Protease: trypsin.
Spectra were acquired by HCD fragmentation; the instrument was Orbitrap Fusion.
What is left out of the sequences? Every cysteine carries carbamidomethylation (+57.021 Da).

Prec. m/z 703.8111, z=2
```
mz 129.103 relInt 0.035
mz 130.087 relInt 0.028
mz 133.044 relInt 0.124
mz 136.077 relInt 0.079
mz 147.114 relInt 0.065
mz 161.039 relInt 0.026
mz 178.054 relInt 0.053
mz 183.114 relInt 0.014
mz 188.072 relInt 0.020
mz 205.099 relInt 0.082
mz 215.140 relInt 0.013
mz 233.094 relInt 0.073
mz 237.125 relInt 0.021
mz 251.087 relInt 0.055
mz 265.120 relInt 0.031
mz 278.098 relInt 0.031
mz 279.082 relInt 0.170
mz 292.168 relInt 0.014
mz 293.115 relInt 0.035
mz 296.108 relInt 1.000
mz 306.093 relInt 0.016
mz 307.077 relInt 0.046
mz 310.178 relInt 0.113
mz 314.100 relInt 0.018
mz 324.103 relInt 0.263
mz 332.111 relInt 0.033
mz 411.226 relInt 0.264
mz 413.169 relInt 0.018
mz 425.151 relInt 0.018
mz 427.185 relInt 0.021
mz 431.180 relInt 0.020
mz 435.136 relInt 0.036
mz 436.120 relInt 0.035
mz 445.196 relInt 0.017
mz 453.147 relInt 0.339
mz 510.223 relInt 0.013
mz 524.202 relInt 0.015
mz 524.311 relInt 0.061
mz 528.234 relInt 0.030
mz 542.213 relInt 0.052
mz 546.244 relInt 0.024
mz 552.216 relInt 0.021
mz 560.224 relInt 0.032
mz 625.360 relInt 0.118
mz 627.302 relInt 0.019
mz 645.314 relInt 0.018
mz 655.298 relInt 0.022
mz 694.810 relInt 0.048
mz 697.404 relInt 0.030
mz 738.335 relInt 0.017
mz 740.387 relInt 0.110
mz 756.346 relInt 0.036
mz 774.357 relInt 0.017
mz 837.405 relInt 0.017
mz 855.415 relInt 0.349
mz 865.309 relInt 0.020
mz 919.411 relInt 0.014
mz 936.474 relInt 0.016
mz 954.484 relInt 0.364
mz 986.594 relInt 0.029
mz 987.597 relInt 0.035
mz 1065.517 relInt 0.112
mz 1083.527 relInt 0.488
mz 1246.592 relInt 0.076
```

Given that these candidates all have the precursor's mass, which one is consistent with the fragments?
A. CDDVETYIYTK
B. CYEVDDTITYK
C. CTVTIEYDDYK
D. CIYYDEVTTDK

Answer B: CYEVDDTITYK. How many b and y ions match? 4 for A, 13 for B, 3 for C and 2 for D.

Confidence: near certain
Ions assigned: 129.103 -> y1-H2O; 130.087 -> y1-NH3; 133.044 -> a1; 136.077 -> imm Y; 147.114 -> y1; 215.140 -> int. TI; 237.125 -> int. TY-CO; 265.120 -> int. TY; 292.168 -> y2-H2O; 293.115 -> int. YE; 296.108 -> a2; 306.093 -> b2-H2O; 310.178 -> y2; 314.100 -> int. DDT-H2O; 324.103 -> b2; 332.111 -> int. DDT; 411.226 -> y3; 425.151 -> a3; 431.180 -> int. VDDT; 435.136 -> b3-H2O; 445.196 -> int. DDTI; 453.147 -> b3; 524.311 -> y4; 552.216 -> b4; 625.360 -> y5; 694.810 -> p-H2O²⁺; 740.387 -> y6; 837.405 -> y7-H2O; 855.415 -> y7; 865.309 -> b7-H2O; 936.474 -> y8-H2O; 954.484 -> y8; 1065.517 -> y9-H2O; 1083.527 -> y9; 1246.592 -> y10